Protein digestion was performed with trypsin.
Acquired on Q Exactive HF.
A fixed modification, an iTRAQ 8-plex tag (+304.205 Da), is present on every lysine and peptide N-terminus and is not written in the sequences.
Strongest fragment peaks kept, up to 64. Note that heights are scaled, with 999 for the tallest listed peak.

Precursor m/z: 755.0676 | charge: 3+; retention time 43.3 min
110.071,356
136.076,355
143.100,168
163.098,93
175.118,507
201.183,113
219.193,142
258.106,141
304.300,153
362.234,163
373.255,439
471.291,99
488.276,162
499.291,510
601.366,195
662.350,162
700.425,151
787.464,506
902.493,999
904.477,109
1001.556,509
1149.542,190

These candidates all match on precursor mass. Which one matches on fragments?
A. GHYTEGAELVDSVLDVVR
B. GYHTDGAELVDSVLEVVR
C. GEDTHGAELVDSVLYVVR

A - GHYTEGAELVDSVLDVVR. Compare the matched b and y ions: 12 for A, 4 for B and 3 for C.

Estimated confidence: near certain, 99%
What each peak is: y(1)+ 175.12, y(3)+ 373.26, y(4)+ 488.28, y(5)+ 601.37, y(6)+ 700.43, y(7)+ 787.46, y(8)+ 902.49, y(9)+ 1001.56, b(1)+ 362.23, b(2)+ 499.29, b(3)+ 662.35, b(8)+ 1149.54, a(2)+ 471.29, int(EGA) 258.11, imm. H 110.07, imm. Y 136.08